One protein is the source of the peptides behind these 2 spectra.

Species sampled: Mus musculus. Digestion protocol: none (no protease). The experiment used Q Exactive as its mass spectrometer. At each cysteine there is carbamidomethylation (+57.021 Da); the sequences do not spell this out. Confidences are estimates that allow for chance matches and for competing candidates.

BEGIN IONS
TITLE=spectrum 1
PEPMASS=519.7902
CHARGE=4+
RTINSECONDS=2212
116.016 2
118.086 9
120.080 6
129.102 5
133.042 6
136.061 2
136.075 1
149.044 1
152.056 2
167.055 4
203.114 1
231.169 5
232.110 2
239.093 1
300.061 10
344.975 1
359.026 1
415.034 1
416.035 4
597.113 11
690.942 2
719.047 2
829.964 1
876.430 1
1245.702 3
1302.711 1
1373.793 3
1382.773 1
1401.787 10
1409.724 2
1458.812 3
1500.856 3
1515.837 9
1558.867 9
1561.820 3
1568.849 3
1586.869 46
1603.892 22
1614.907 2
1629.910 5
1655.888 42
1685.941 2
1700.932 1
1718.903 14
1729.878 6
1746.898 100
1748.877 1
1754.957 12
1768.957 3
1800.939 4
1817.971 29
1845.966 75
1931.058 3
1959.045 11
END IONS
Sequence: FSRRAEEKIKGVGGACVLV
Est. probability: 99%
Fragment matches: 118.09: y1+; 120.08: imm F; 133.04: imm C(cam); 231.17: y2+; 876.43: b7+; 1245.70: b10+; 1302.71: b11+; 1373.79: a12+; 1401.79: b12+; 1458.81: b13+; 1515.84: b14+; 1558.87: a15+; 1568.85: b15-H2O+; 1586.87: b15+; 1685.94: y16+; 1718.90: a16+; 1729.88: b16-NH3+; 1746.90: b16+; 1817.97: a17+; 1845.97: b17+; 1931.06: a18+; 1959.05: b18+

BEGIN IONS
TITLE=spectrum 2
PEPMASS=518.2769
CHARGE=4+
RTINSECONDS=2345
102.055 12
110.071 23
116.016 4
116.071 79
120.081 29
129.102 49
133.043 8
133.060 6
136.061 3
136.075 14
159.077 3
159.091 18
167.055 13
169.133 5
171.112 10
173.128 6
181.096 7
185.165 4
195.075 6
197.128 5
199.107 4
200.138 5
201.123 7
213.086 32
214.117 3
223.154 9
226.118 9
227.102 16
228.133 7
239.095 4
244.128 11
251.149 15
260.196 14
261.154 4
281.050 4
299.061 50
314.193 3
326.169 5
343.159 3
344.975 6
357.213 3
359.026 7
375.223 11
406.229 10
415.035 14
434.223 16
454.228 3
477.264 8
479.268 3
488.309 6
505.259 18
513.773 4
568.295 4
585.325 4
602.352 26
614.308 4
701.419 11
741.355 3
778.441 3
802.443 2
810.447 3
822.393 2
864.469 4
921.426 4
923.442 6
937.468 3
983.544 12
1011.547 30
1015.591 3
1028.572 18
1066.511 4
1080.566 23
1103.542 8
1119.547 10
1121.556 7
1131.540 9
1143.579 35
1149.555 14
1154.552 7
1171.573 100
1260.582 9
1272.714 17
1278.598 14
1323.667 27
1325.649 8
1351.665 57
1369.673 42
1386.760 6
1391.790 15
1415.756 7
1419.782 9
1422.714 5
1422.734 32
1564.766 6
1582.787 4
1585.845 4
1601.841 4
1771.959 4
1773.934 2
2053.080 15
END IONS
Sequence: HLKRNQSFCPTVNLDKL
Est. probability: 99%
Fragment matches: 110.07: imm H; 120.08: imm F; 133.04: imm C(cam); 223.15: a2+; 251.15: b2+; 260.20: y2+; 343.16: NLD internal; 357.21: y3-H2O+; 375.22: y3+; 488.31: y4+; 513.77: prec-H2O++++; 585.33: y5-NH3+; 602.35: y5+; 701.42: y6+; 864.47: b7+; 983.54: a8+; 1011.55: b8+; 1143.58: a9+; 1154.55: b9-NH3+; 1171.57: b9+; 1351.67: b11-H2O+; 1369.67: b11+; 1564.77: b13-H2O+; 1582.79: b13+

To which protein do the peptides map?
Large ribosomal subunit protein uL15 (Rpl27a, P14115).

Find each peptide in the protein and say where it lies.
HLKRNQSFCPTVNLDKL (62-78), FSRRAEEKIKGVGGACVLV (129-147).

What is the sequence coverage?
They cover 36 of 148 residues (24%).